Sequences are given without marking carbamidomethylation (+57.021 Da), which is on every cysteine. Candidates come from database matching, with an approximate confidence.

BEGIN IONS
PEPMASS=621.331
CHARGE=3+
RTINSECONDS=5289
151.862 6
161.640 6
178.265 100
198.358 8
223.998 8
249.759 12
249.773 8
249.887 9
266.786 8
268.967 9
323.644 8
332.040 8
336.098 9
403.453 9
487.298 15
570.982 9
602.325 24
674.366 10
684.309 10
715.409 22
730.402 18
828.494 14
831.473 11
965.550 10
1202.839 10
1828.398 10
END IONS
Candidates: {"DSTVLSFFHILN(deam)GAALR": "probable"}
Modified residues: deamidation on N12
Calculated mass: 1860.9734 Da
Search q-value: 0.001
Residues the ladder does not order: D1-V4, L5-F8, G13-R17
Identified fragments: y5 at 487.298; y6 at 602.325; y7 at 715.409; y13^2 at 730.402; y8 at 828.494; y9 at 965.550

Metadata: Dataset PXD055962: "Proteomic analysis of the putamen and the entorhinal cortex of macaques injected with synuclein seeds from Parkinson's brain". Experimental condition: organism: Papio (baboon). Digestion protease: trypsin. Instrument = Orbitrap Fusion Lumos; fragmentation = HCD.